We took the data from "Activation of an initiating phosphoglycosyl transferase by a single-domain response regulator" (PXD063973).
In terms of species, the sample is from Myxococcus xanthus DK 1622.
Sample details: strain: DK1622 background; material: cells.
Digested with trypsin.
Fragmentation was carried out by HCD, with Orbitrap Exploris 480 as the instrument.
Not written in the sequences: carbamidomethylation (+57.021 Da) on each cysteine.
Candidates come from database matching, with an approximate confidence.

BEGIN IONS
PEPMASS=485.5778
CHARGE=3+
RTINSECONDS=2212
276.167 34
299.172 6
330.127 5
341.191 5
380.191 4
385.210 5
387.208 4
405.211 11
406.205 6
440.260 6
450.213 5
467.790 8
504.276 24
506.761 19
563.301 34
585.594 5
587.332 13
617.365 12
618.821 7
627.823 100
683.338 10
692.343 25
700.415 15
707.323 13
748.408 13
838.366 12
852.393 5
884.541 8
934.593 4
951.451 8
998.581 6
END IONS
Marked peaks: y2 = 276.167; b3 = 330.127; y3 = 405.211; y7 2+ = 450.213; y4 = 504.276; y8 2+ = 506.761; y9 2+ = 563.301; y5 = 617.365; y10-H2O 2+ = 618.821; y10 2+ = 627.823; y11-H2O 2+ = 683.338; y11 2+ = 692.343; b6 = 707.323; y6 = 748.408; b7 = 838.366; b8 = 951.451
Possible peptides:
1. AEELLEMLVETR + a sodium ion in place of a proton (+21.982 Da) (site open) (90%)
Protein match: Uncharacterized protein (MXAN_2433, Q1D9M0) | Protein's organism: Myxococcus xanthus